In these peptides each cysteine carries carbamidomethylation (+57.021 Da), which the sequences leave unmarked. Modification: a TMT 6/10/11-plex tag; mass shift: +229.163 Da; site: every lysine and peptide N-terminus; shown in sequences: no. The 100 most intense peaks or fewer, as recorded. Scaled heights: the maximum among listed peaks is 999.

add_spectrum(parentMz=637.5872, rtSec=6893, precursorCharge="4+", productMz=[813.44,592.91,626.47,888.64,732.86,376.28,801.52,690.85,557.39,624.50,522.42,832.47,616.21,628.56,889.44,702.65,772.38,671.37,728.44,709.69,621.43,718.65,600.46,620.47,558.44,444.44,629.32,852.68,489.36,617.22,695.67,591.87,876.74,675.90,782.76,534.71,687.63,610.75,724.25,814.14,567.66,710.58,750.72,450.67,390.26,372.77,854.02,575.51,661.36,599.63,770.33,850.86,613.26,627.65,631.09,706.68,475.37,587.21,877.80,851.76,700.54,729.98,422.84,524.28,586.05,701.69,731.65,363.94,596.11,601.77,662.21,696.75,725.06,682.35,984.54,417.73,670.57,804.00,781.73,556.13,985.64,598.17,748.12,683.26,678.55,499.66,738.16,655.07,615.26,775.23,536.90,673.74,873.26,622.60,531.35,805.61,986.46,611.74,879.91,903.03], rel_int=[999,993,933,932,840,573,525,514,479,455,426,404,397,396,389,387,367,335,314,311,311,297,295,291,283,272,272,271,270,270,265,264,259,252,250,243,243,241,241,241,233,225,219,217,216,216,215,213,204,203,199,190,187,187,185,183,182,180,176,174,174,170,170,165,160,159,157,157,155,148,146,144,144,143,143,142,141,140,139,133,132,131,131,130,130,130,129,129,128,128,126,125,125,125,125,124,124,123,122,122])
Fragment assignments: 376.28 y1; 489.36 y2; 626.47 y3; 732.86 y10(2+); 888.64 y13(2+); 592.91 y13(3+); 557.39 b3; 671.37 b4; 772.38 b5; 984.54 b7; 627.65 y3 13C
Best hit: VDINTPDVDVHGPDW(+31.99)HLK
Probability correct: 90%
Lower-ranked matches: n/a
Modifications: dioxidation on W15
Precursor mass error: +1.0 ppm
Measured neutral mass: 2546.320 Da
Residues the ladder does not order: V1-I3, P6-D7, D9-W15

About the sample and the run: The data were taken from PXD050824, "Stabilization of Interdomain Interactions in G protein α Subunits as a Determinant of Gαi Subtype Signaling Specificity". Sample origin: Homo sapiens. The sample was digested using trypsin. Acquired on Orbitrap Fusion with CID. Low-resolution MS/MS; allow 0.5 m/z on fragment masses.